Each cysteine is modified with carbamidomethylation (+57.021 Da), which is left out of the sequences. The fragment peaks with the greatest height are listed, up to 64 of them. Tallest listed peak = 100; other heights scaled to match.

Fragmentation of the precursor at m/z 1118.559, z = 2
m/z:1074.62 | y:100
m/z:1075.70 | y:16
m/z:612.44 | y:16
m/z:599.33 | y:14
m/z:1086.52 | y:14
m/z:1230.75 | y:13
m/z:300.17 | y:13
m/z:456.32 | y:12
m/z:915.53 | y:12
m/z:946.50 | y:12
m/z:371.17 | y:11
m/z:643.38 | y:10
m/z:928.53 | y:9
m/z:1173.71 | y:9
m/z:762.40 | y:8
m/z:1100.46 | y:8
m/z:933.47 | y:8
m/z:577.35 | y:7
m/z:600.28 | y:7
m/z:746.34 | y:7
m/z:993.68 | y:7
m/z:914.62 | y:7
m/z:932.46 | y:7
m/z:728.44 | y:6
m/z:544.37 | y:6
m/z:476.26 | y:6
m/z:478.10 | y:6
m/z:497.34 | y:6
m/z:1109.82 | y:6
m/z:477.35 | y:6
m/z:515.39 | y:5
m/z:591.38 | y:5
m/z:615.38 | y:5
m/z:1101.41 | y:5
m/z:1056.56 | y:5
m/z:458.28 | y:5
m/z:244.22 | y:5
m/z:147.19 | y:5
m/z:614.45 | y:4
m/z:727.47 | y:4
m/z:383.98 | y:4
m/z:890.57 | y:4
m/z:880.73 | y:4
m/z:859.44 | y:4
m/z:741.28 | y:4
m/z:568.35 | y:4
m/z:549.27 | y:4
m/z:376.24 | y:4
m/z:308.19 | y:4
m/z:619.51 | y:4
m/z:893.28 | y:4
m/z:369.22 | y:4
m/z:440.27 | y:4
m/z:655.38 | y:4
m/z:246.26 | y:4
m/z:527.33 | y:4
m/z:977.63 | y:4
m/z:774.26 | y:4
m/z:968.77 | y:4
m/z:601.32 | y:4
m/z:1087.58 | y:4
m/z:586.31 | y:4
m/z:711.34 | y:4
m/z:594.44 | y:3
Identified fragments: 147.19 y1 | 246.26 y2 | 456.32 y4 | 612.44 y5 | 727.47 y6 | 890.57 y7 | 977.63 y8 | 1074.62 y9 | 1173.71 y10 | 1230.75 y11 | 933.47 y16++ | 300.17 b3 | 371.17 b4 | 458.28 b5 | 586.31 b6 | 746.34 b7 | 893.28 b8 | 594.44 y5-H2O | 1056.56 y9-H2O | 440.27 b5-H2O | 568.35 b6-H2O | 728.44 b7-H2O | 1075.70 y9 13C
Candidate peptides:
1) ADLASQCM(ox)LGVPSYDRPLVK, 99%
Mods: oxidation on M8; Formula: C96H158N26O31S2; Calculated mass: 2235.1028 Da; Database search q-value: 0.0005; Peptide ends: one end was not made by the enzyme

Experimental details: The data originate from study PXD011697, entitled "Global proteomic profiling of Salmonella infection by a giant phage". Cleavage enzyme: trypsin. The experiment used Orbitrap Fusion Lumos as its mass spectrometer. Expect fragment mass errors of up to 0.5 m/z.